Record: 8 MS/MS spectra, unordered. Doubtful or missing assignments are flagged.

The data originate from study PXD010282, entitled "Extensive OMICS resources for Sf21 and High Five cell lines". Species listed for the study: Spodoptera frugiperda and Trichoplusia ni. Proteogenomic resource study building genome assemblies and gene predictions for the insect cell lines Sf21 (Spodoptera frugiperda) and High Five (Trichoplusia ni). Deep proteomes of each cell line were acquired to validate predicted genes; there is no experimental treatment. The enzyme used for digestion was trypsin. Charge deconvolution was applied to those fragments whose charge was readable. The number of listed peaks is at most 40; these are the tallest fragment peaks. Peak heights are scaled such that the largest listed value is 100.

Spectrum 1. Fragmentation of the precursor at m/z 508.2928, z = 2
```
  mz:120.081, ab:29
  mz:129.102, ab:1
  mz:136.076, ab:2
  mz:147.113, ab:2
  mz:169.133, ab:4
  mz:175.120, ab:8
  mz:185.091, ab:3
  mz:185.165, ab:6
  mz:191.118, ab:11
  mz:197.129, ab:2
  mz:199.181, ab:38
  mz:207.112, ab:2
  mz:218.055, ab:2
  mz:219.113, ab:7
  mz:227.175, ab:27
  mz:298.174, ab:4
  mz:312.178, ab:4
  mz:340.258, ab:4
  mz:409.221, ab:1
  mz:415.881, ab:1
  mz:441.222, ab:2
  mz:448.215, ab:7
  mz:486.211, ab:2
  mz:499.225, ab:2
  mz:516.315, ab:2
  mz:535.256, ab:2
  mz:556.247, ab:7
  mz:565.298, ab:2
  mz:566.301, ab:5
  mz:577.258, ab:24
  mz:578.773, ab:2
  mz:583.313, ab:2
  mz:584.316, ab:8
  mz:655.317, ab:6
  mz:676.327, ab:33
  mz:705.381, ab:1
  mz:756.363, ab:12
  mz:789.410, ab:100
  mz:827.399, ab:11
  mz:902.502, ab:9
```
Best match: IILVESGER (0.95)
PTMs: none; Backbone bonds with an ion: 6 of 8; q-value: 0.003; From protein: Alpha-tocopherol transfer protein-like (LOC113493219, A0A7E5VF64)
Explained peaks: 175.120 y1, 448.215 y4, 577.258 y5, 676.327 y6, 789.410 y7, 902.502 y8, 227.175 b2, 340.258 b3, 199.181 a2

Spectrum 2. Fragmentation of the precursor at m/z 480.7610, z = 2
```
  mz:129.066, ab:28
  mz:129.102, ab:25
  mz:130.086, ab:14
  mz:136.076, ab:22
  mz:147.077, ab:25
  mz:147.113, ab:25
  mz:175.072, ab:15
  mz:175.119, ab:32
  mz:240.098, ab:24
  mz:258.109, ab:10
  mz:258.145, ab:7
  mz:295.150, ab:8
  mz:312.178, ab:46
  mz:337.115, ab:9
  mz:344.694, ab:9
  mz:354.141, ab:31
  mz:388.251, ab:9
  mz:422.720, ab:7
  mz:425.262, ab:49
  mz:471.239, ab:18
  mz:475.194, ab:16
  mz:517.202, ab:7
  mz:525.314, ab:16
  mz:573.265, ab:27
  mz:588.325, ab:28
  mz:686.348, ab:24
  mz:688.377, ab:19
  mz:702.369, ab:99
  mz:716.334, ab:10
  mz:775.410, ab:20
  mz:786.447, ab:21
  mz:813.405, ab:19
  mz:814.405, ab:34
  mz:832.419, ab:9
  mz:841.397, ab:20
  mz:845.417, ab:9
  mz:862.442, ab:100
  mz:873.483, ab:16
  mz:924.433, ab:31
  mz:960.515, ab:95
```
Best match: none found

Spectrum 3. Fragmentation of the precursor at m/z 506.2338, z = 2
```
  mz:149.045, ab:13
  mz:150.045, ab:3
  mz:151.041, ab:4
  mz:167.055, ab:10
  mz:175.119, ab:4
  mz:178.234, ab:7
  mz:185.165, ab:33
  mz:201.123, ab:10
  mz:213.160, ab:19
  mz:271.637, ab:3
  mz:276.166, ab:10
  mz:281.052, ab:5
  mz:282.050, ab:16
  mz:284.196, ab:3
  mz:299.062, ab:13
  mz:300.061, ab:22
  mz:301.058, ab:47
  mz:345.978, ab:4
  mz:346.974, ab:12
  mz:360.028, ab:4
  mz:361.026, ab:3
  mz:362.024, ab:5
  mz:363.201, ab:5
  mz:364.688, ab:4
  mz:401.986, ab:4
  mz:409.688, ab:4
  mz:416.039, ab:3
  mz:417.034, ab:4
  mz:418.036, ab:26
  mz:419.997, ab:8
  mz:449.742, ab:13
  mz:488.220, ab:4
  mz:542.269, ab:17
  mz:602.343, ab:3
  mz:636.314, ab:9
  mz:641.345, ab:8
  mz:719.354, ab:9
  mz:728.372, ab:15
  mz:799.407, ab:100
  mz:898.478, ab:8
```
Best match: VEM(+15.99)C(+57.02)LSTR (0.70)
Explained peaks: 175.119 y1, 276.166 y2, 363.201 y3, 636.314 y5, 719.354 y6-CH4SO, 201.123 a2

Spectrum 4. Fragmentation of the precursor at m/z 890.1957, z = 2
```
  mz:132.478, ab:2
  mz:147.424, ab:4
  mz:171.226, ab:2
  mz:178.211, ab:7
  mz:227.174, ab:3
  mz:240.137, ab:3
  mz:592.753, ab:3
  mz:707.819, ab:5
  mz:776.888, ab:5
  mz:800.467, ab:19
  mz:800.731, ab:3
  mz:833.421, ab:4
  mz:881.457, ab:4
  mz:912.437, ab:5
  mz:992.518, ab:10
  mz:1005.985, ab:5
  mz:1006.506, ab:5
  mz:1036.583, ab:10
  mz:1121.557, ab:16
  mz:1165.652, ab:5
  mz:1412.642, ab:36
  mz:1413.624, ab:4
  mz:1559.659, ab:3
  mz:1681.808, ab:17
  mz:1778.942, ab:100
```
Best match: none found

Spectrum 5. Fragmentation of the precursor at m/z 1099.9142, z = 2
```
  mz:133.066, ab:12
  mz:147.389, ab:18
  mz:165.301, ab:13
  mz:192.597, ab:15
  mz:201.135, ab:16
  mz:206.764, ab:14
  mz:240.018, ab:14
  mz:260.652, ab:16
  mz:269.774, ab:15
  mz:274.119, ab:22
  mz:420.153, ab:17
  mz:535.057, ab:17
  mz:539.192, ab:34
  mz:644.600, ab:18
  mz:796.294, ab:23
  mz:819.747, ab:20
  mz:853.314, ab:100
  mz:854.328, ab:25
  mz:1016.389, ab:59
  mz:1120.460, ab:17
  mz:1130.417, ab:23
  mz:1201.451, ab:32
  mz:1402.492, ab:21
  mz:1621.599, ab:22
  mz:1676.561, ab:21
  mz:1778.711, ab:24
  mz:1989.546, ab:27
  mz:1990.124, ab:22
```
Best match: no confident match

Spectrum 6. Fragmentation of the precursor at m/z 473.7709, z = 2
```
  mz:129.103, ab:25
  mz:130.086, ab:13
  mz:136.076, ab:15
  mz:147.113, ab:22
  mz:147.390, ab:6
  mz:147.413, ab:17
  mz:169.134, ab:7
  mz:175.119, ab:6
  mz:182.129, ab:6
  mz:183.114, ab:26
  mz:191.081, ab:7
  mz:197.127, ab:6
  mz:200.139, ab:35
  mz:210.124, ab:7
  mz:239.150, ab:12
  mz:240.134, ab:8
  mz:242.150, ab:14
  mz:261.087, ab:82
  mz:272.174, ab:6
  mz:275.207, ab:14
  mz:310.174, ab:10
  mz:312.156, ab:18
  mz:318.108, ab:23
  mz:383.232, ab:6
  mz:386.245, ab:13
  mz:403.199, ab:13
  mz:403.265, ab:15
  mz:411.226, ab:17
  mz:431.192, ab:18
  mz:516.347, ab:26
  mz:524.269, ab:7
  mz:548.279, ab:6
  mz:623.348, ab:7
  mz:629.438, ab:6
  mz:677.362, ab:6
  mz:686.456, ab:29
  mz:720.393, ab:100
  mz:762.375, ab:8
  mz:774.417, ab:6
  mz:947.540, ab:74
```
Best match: no confident match

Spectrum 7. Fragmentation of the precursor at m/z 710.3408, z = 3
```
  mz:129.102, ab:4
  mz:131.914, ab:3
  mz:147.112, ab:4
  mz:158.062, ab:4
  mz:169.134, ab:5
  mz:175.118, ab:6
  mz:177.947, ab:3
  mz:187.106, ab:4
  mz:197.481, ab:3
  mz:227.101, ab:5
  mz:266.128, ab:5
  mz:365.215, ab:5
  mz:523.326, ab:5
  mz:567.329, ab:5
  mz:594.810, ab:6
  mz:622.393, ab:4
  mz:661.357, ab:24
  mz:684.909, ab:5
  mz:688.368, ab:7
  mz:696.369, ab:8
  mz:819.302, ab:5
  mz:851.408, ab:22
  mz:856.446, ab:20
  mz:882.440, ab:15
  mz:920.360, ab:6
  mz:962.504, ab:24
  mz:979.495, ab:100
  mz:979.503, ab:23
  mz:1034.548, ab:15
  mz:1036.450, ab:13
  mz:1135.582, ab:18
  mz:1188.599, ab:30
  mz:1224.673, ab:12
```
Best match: not identified

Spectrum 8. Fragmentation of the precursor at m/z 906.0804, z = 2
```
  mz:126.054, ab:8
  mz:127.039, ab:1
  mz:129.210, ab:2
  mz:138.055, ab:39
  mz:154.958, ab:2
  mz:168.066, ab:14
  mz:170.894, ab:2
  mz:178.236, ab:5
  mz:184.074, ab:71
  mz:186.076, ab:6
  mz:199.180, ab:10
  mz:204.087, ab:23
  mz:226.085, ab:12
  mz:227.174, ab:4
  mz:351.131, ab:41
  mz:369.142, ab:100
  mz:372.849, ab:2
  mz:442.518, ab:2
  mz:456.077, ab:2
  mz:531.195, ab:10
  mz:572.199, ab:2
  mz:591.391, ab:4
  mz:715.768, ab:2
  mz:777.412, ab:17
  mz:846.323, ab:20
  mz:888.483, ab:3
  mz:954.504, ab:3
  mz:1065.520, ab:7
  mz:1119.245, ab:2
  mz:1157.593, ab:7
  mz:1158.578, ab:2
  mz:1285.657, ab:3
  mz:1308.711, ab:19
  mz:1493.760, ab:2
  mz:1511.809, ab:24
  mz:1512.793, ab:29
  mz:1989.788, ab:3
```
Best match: none found